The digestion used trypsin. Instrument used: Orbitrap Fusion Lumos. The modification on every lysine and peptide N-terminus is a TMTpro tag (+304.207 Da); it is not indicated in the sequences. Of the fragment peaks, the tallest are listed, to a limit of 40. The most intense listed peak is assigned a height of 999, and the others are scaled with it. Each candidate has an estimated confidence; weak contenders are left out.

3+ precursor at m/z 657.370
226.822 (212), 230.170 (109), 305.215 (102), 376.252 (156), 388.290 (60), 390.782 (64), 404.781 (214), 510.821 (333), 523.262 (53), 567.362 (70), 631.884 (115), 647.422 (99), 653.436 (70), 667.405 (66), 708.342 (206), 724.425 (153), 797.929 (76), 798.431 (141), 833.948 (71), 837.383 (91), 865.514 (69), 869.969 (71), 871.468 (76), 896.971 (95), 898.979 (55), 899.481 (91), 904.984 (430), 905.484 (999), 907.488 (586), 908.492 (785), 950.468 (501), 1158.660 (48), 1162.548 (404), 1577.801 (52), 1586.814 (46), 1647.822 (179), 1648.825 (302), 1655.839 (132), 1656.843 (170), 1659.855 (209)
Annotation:
  523.26 y4
  708.34 y6 +AN
  837.38 y7 +E
  950.47 y8 +I
  1162.55 y10 +PD
  797.93 y11^2 +K
  376.25 b1 +A
  404.78 b2^2 +K
  510.82 b4^2 +PD
  567.36 b5^2 +I
  631.88 b6^2 +E
  667.41 b7^2 +A
  724.43 b8^2 +N
  305.22 intact tag
  798.43 y11^2+i
Potential peptides:
1. AKPDIEANYQGR | very strong
Theoretical neutral mass: 1969.0878 Da | Explained intensity: 35% | Bond coverage: 7 of 11 | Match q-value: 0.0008 | Residues whose order the peaks leave open: P3-D4, Y9-R12